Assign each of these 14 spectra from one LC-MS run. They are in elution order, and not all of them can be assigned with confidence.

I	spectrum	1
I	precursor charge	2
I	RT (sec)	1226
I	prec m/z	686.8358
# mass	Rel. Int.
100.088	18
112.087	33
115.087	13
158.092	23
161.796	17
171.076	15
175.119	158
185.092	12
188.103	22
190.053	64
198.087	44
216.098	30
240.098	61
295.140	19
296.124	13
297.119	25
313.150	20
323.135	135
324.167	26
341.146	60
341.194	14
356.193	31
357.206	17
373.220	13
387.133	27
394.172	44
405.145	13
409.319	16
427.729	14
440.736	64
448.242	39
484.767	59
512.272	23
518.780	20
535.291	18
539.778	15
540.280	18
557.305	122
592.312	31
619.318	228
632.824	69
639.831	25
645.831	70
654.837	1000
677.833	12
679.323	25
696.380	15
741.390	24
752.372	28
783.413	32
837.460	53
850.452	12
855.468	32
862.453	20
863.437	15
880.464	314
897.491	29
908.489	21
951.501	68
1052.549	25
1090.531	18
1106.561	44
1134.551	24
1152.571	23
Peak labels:
175.119: y_1
373.220: y_3
557.305: y_5
357.206: y_6 2+
897.491: y_8
484.767: y_9 2+
535.291: y_10 2+
592.312: y_11 2+
190.053: b_1
405.145: b_3
158.092: y_1-NH3
356.193: y_3-NH3
540.280: y_5-NH3
696.380: y_6-NH3
783.413: y_7-NH3
880.464: y_8-NH3
440.736: y_8-NH3 2+
951.501: y_9-NH3
1052.549: y_10-NH3
240.098: b_2-CH4SO
341.146: b_3-CH4SO
387.133: b_3-H2O
752.372: b_7-CH4SO
1134.551: b_11-CH4SO
654.837: precursor-CH4SO 2+
677.833: precursor-H2O 2+
341.194: internal-PSR
112.087: immonium R-NH3
Hits:
1. (+42.01)-M(+15.99)NTAPSRPSPTR, probability 99%
Elemental formula: C55H93N19O20S
Bonds covered: 8 of 11
Protein's organism: Homo sapiens
Precursor neutral mass: 1371.657 Da
Order not fixed by the main ion series: P5-S6, P8-S9, P10-T11

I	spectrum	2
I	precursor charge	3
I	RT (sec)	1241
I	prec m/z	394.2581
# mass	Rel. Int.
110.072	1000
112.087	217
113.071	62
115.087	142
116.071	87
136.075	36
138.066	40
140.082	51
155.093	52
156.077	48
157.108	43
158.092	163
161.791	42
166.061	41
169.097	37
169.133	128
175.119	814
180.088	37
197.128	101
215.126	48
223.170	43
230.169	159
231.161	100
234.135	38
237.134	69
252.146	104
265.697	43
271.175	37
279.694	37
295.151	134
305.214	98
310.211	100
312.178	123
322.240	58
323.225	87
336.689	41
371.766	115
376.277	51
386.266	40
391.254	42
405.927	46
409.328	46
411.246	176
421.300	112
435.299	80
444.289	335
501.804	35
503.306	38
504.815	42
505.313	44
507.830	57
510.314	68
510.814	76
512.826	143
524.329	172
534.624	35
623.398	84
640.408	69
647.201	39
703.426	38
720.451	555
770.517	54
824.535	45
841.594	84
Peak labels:
175.119: y_1
312.178: y_2
411.246: y_3
524.329: y_4
623.398: y_5
720.451: y_6
231.161: b_1 2+
770.517: b_4
435.299: b_5 2+
157.108: y_1-H2O
158.092: y_1-NH3
295.151: y_2-NH3
703.426: y_6-NH3
271.175: b_2-NH3 2+
640.408: b_3-NH3
169.133: internal-PV-CO
197.128: internal-PV
237.134: internal-VH
310.211: internal-PVI
110.072: immonium H
112.087: immonium R-NH3
305.214: cleaved tag
Hits:
1. (+304.21)-RPVIVHR, probability 99%
Elemental formula: C47[13C]7H94N16[15N]2O11
Bonds covered: 6 of 6
Protein's organism: Homo sapiens
Precursor neutral mass: 1179.752 Da
Order not fixed by the main ion series: none

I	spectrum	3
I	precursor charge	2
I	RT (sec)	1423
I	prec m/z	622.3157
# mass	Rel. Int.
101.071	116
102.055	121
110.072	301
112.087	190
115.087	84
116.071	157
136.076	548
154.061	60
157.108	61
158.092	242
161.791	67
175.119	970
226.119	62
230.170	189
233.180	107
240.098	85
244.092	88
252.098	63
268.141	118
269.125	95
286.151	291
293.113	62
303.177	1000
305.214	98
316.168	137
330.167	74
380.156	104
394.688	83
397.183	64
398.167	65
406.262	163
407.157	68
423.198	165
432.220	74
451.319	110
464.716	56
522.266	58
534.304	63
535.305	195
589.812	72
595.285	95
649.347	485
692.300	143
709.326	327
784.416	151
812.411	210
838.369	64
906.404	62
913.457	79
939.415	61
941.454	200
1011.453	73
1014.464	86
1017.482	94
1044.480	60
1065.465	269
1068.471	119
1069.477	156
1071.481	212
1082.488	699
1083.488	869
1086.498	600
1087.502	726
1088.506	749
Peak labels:
175.119: y_1
303.177: y_2
432.220: y_3
595.285: y_4
709.326: y_5
838.369: y_6
406.262: b_1
535.305: b_2
649.347: b_3
812.411: b_4
941.454: b_5
157.108: y_1-H2O
158.092: y_1-NH3
286.151: y_2-NH3
692.300: y_5-NH3
784.416: a_4
913.457: a_5
407.157: internal-ENY
101.071: immonium Q
102.055: immonium E
112.087: immonium R-NH3
136.076: immonium Y
305.214: cleaved tag
Hits:
1. (+304.21)-TENYEQR, probability 99%
Elemental formula: C46[13C]7H83N13[15N]2O19
Bonds covered: 6 of 6
Protein's organism: Homo sapiens
Precursor neutral mass: 1242.617 Da
Order not fixed by the main ion series: none

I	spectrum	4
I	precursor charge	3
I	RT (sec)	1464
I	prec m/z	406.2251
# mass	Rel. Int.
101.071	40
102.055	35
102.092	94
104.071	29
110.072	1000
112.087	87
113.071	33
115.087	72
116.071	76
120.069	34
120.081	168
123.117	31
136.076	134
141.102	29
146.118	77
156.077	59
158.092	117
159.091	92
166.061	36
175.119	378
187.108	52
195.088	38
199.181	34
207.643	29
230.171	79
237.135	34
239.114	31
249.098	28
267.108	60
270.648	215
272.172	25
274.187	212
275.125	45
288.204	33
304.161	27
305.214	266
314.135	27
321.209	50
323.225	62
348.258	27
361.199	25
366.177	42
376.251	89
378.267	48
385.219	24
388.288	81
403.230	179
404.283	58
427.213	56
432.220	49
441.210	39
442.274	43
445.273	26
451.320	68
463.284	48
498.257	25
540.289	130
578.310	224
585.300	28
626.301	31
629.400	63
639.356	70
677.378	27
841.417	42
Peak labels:
175.119: y_1
274.187: y_2
403.230: y_3
540.289: y_4
270.648: y_4 2+
639.356: y_5
841.417: y_7
376.251: b_1
463.284: b_2
578.310: b_3
677.378: b_4
158.092: y_1-NH3
385.219: y_3-H2O
445.273: b_2-H2O
348.258: a_1
237.135: internal-VH
239.114: internal-HE-CO
249.098: internal-HE-H2O
267.108: internal-HE
366.177: internal-VHE
102.055: immonium E
110.072: immonium H
112.087: immonium R-NH3
305.214: cleaved tag
Hits:
1. (+304.21)-ASDVHEVR, probability 99%
Elemental formula: C45[13C]7H86N14[15N]2O17
Bonds covered: 7 of 7
Protein's organism: Homo sapiens
Precursor neutral mass: 1215.653 Da
Order not fixed by the main ion series: none

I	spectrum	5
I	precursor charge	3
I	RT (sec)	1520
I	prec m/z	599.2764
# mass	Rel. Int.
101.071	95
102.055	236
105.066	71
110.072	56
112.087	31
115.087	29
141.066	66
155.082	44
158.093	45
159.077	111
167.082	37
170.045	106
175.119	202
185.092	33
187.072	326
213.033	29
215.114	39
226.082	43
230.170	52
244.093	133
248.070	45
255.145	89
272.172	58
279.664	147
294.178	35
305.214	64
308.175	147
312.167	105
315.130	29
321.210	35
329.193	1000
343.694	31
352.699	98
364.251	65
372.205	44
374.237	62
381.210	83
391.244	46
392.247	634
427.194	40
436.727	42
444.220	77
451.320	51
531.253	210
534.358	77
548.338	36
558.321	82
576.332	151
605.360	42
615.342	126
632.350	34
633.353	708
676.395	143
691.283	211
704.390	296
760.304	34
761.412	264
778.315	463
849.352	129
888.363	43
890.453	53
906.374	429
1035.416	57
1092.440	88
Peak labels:
175.119: y_1
272.172: y_2
329.193: y_3
444.220: y_4
531.253: y_5
691.283: y_6
778.315: y_7
849.352: y_8
906.374: y_9
1035.416: y_10
1092.440: y_11
392.247: b_1
576.332: b_3
633.353: b_4
704.390: b_5
761.412: b_6
890.453: b_7
158.093: y_1-NH3
255.145: y_2-NH3
312.167: y_3-NH3
427.194: y_4-NH3
760.304: y_7-H2O
888.363: y_9-H2O
558.321: b_3-H2O
615.342: b_4-H2O
364.251: a_1
548.338: a_3
605.360: a_4
676.395: a_5
141.066: internal-AS-H2O
155.082: internal-GP
159.077: internal-AS
167.082: internal-PS-H2O
185.092: internal-PS
187.072: internal-GE
226.082: internal-GEG-H2O
244.093: internal-GEG
248.070: internal-SC(+57.02)
315.130: internal-GAGE
102.055: immonium E
112.087: immonium R-NH3
305.214: cleaved tag
Hits:
1. (+304.21)-SPSGAGEGASC(+57.02)SDGPR, probability 99%
Elemental formula: C64[13C]7H115N21[15N]2O29S
Bonds covered: 14 of 15
Protein's organism: Homo sapiens
Precursor neutral mass: 1794.807 Da
Order not fixed by the main ion series: P2-S3

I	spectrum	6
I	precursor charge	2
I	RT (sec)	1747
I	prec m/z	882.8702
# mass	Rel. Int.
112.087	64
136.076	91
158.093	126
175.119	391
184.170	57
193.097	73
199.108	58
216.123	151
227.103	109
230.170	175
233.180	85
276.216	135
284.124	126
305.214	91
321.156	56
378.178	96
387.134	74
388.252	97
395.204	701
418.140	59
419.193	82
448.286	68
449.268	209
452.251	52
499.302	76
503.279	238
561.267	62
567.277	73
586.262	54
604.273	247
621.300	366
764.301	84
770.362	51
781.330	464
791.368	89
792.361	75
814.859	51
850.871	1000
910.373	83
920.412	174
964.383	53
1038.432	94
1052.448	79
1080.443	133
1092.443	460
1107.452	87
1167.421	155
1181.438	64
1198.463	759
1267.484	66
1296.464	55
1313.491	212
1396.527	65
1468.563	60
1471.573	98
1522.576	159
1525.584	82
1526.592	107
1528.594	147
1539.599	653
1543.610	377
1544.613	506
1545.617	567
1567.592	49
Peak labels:
175.119: y_1
395.204: y_3
621.300: y_5
781.330: y_6
910.373: y_7
1038.432: y_8
1198.463: y_9
1313.491: y_10
452.251: b_1
567.277: b_2
158.093: y_1-NH3
321.156: y_2-NH3
378.178: y_3-NH3
604.273: y_5-NH3
764.301: y_6-NH3
1181.438: y_9-NH3
1296.464: y_10-NH3
503.279: b_2-CH4SO
791.368: b_4-CH4SO
920.412: b_5-CH4SO
1080.443: b_6-CH4SO
850.871: precursor-CH4SO 2+
284.124: internal-PEG
387.134: internal-EC(+57.02)P
418.140: internal-C(+57.02)QE
112.087: immonium R-NH3
136.076: immonium Y
305.214: cleaved tag
Hits:
1. (+304.21)-M(+15.99)DC(+57.02)QEC(+57.02)PEGYR, probability 99%
Elemental formula: C64[13C]7H110N18[15N]2O26S3
Bonds covered: 8 of 10
Protein's organism: Homo sapiens
Precursor neutral mass: 1763.726 Da
Order not fixed by the main ion series: P7-E8, G9-Y10

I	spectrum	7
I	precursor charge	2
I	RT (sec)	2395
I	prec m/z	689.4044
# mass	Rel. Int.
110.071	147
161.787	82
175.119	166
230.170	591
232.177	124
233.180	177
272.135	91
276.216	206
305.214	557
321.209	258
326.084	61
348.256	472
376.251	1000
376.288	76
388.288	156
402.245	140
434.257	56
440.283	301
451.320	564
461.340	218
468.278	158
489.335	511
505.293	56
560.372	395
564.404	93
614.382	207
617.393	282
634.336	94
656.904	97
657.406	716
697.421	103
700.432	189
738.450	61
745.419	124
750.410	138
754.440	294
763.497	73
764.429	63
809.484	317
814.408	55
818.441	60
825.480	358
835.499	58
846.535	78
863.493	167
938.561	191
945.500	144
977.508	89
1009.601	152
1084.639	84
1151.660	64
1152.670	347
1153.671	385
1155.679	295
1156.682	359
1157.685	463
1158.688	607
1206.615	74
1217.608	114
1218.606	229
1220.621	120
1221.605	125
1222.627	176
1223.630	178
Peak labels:
451.320: y_1
614.382: y_2
818.441: y_4
376.251: b_1
489.335: b_2
560.372: b_3
617.393: b_4
764.429: b_5
697.421: y_3-CH4SO
754.440: y_4-CH4SO
825.480: y_5-CH4SO
938.561: y_6-CH4SO
700.432: b_5-CH4SO
863.493: b_6-CH4SO
348.256: a_1
461.340: a_2
657.406: precursor-CH4SO 2+
305.214: cleaved tag
Hits:
1. (+304.21)-AIAGM(+15.99)YK(+304.21), probability 80%
2. (+304.21)-ALAM(+15.99)GYK(+304.21), probability 15%
Precursor neutral mass: 1376.794 Da

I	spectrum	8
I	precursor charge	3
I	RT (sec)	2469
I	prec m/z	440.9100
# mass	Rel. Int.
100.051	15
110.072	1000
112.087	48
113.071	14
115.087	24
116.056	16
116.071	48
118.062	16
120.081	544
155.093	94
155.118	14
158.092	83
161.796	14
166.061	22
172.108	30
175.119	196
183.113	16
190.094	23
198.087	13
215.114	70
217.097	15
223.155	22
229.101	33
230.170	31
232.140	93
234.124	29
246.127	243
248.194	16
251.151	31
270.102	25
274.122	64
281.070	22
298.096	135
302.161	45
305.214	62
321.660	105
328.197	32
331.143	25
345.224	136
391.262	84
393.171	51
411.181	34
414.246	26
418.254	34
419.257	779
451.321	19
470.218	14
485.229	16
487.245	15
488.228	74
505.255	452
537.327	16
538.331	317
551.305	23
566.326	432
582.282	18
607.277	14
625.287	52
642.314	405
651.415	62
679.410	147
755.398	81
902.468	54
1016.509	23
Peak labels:
175.119: y_1
232.140: y_2
345.224: y_3
505.255: y_4
642.314: y_5
321.660: y_5 2+
755.398: y_6
902.468: y_7
419.257: b_1
566.326: b_2
679.410: b_3
158.092: y_1-NH3
215.114: y_2-NH3
328.197: y_3-NH3
487.245: y_4-H2O
488.228: y_4-NH3
625.287: y_5-NH3
391.262: a_1
538.331: a_2
651.415: a_3
223.155: internal-LH-CO
246.127: internal-C(+57.02)L-CO
251.151: internal-LH
270.102: internal-HC(+57.02)-CO
274.122: internal-C(+57.02)L
298.096: internal-HC(+57.02)
331.143: internal-C(+57.02)LG
411.181: internal-LHC(+57.02)
110.072: immonium H
112.087: immonium R-NH3
120.081: immonium F
305.214: cleaved tag
Hits:
1. (+304.21)-NFLHC(+57.02)LGR, probability 99%
Elemental formula: C52[13C]7H94N16[15N]2O14S
Bonds covered: 7 of 7
Protein's organism: Homo sapiens
Precursor neutral mass: 1319.708 Da
Order not fixed by the main ion series: none

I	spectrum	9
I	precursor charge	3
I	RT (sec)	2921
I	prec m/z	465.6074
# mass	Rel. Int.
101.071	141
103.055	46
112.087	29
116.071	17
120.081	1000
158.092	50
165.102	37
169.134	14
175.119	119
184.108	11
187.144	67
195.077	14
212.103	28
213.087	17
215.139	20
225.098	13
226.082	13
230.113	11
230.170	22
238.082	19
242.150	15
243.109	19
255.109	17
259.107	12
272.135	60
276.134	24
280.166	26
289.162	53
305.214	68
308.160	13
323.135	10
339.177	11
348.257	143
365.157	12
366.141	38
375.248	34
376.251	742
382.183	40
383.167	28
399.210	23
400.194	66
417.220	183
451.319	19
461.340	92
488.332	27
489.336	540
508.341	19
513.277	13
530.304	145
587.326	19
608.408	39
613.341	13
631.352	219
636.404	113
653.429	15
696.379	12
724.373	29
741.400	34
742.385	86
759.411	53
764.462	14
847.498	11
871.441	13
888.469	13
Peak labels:
175.119: y_1
289.162: y_2
417.220: y_3
530.304: y_4
631.352: y_5
759.411: y_6
376.251: b_1
489.336: b_2
636.404: b_3
764.462: b_4
158.092: y_1-NH3
272.135: y_2-NH3
399.210: y_3-H2O
400.194: y_3-NH3
513.277: y_4-NH3
613.341: y_5-H2O
741.400: y_6-H2O
742.385: y_6-NH3
888.469: y_7-H2O
847.498: b_5-H2O
348.257: a_1
461.340: a_2
608.408: a_3
187.144: internal-TI-CO
212.103: internal-QT-H2O
215.139: internal-TI
230.113: internal-QT
242.150: internal-IQ
243.109: internal-QN
276.134: internal-FQ
101.071: immonium Q
112.087: immonium R-NH3
120.081: immonium F
305.214: cleaved tag
Hits:
1. (+304.21)-AIFQTIQNR, probability 99%
Elemental formula: C56[13C]7H104N16[15N]2O17
Bonds covered: 8 of 8
Protein's organism: Homo sapiens
Precursor neutral mass: 1393.800 Da
Order not fixed by the main ion series: none

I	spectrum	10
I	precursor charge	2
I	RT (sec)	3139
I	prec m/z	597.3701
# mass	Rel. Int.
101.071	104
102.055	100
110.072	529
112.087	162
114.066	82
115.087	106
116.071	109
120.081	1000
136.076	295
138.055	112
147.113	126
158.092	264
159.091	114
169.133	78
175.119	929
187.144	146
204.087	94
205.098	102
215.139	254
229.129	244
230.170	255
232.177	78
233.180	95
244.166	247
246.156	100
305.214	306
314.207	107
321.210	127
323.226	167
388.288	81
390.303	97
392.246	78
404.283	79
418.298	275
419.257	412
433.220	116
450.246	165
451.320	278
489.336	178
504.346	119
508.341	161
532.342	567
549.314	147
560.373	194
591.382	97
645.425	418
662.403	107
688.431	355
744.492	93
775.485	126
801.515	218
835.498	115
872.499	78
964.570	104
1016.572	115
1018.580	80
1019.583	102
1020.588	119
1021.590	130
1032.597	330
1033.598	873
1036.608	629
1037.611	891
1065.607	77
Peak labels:
175.119: y_1
246.156: y_2
450.246: y_4
549.314: y_5
662.403: y_6
775.485: y_7
419.257: b_1
532.342: b_2
645.425: b_3
744.492: b_4
801.515: b_5
158.092: y_1-NH3
229.129: y_2-NH3
433.220: y_4-NH3
504.346: a_2
112.087: immonium R-NH3
120.081: immonium F
305.214: cleaved tag
Hits:
1. (+304.21)-NIIVGFAR, probability 99%
Elemental formula: C49[13C]7H93N13[15N]2O13
Bonds covered: 7 of 7
Protein's organism: Homo sapiens
Precursor neutral mass: 1192.726 Da
Order not fixed by the main ion series: none

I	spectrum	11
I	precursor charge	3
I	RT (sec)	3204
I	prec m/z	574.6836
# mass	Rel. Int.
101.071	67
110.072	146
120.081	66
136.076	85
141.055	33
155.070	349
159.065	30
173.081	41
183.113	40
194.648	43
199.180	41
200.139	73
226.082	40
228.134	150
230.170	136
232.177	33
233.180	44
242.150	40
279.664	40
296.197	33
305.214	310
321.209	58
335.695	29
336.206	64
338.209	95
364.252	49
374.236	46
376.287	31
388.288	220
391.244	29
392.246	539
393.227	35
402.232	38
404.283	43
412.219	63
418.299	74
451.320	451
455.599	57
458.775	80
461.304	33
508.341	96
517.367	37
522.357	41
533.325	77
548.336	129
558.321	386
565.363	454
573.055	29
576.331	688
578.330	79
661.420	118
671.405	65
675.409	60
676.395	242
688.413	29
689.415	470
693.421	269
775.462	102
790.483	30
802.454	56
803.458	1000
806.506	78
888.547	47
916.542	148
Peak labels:
451.320: y_1
565.363: y_2
693.421: y_3
806.506: y_4
392.246: b_1
576.331: b_3
689.415: b_4
803.458: b_5
916.542: b_6
675.409: y_3-H2O
676.395: y_3-NH3
558.321: b_3-H2O
671.405: b_4-H2O
364.252: a_1
461.304: a_2
548.336: a_3
661.420: a_4
775.462: a_5
888.547: a_6
200.139: internal-LN-CO
228.134: internal-LN
242.150: internal-LQ
412.219: internal-PSLN
101.071: immonium Q
305.214: cleaved tag
Hits:
1. (+304.21)-SPSLNLLQNK(+304.21), probability 99%
Elemental formula: C64[13C]14H134N16[15N]4O22
Bonds covered: 8 of 9
Protein's organism: Homo sapiens
Precursor neutral mass: 1721.029 Da
Order not fixed by the main ion series: P2-S3

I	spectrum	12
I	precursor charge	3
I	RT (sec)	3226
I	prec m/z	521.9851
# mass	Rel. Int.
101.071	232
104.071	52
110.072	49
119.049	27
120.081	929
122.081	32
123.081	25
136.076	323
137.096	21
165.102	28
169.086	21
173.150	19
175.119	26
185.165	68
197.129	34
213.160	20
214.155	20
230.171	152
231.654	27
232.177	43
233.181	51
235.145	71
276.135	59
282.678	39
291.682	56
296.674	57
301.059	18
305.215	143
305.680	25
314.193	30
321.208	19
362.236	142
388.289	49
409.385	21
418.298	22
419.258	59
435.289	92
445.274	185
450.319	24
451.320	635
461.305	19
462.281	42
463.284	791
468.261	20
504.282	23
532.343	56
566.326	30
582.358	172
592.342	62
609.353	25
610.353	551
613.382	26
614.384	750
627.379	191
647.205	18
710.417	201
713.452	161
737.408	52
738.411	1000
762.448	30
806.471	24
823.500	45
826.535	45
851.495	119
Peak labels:
451.320: y_1
614.384: y_2
713.452: y_3
826.535: y_4
362.236: b_1
463.284: b_2
610.353: b_3
738.411: b_4
851.495: b_5
445.274: b_2-H2O
592.342: b_3-H2O
435.289: a_2
582.358: a_3
710.417: a_4
823.500: a_5
185.165: internal-IV-CO
213.160: internal-IV
276.135: internal-FQ
504.282: internal-QIVY
101.071: immonium Q
120.081: immonium F
136.076: immonium Y
305.215: cleaved tag
Hits:
1. (+304.21)-GTFQIVYK(+304.21), probability 99%
Elemental formula: C62[13C]14H120N12[15N]4O18
Bonds covered: 7 of 7
Protein's organism: Homo sapiens
Precursor neutral mass: 1562.933 Da
Order not fixed by the main ion series: none

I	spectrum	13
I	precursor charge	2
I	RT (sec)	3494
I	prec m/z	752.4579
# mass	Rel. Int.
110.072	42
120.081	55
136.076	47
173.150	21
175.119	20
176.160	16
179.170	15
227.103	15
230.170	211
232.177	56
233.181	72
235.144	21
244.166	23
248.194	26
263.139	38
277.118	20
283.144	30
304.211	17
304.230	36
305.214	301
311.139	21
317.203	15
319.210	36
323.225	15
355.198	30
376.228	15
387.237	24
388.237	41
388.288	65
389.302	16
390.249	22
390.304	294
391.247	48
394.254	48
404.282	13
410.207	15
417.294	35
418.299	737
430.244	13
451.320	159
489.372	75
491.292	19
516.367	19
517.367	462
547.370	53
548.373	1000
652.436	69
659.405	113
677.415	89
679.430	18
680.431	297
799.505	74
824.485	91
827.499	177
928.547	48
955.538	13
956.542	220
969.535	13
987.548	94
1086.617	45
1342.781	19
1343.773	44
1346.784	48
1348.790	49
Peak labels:
451.320: y_1
548.373: y_2
677.415: y_3
824.485: y_4
987.548: y_5
1086.617: y_6
418.299: b_1
517.367: b_2
680.431: b_3
827.499: b_4
956.542: b_5
659.405: y_3-H2O
969.535: y_5-H2O
390.304: a_1
489.372: a_2
652.436: a_3
799.505: a_4
928.547: a_5
227.103: internal-EP
235.144: internal-VY-CO
263.139: internal-VY
277.118: internal-FE
283.144: internal-YF-CO
311.139: internal-YF
410.207: internal-VYF
120.081: immonium F
136.076: immonium Y
305.214: cleaved tag
Hits:
1. (+304.21)-LVYFEPK(+304.21), probability 99%
Elemental formula: C61[13C]14H116N10[15N]4O17
Bonds covered: 6 of 6
Precursor neutral mass: 1502.901 Da
Order not fixed by the main ion series: none

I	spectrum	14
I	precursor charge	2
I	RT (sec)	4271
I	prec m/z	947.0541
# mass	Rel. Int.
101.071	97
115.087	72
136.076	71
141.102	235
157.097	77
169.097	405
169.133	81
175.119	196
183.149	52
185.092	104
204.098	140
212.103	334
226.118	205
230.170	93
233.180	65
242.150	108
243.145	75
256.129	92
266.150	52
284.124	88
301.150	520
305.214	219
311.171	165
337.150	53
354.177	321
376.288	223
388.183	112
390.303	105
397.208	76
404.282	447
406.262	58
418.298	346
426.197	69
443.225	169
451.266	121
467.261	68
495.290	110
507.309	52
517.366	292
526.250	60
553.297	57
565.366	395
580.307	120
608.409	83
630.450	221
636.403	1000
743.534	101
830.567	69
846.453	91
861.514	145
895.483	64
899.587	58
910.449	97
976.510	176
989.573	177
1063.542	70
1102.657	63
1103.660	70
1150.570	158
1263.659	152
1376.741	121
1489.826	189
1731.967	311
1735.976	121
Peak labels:
175.119: y_1
451.266: y_3
580.307: y_4
976.510: y_8
1063.542: y_9
1150.570: y_10
1263.659: y_11
1376.741: y_12
1489.826: y_13
404.282: b_1
517.366: b_2
630.450: b_3
743.534: b_4
830.567: b_5
899.587: b_6-H2O
376.288: a_1
397.208: internal-PGLE
526.250: internal-PGLEE
136.076: immonium Y
305.214: cleaved tag
Hits:
1. (+304.21)-VLLLSSPGLEELYR, probability 99%
Elemental formula: C81[13C]7H146N18[15N]2O25
Bonds covered: 9 of 13
Protein's organism: Homo sapiens
Precursor neutral mass: 1892.094 Da
Order not fixed by the main ion series: P7-E10, L12-Y13
Probable co-eluting peptide: (+304.21)-LFAPQQILQC(+57.02)SPAN, 2+, precursor 946.01. Ions: y_2 204.098, y_3 301.150, y_4 388.183, b_2 565.366, b_3 636.403, b_5 861.514, b_6 989.573, b_7 1102.657

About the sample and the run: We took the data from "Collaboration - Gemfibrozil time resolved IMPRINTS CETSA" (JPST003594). Organism of origin: Homo sapiens. The sample: strain: PC3; fraction: 18. Peptides were generated by digestion with trypsin. Peptides were fragmented with HCD and the spectra were recorded on Q Exactive.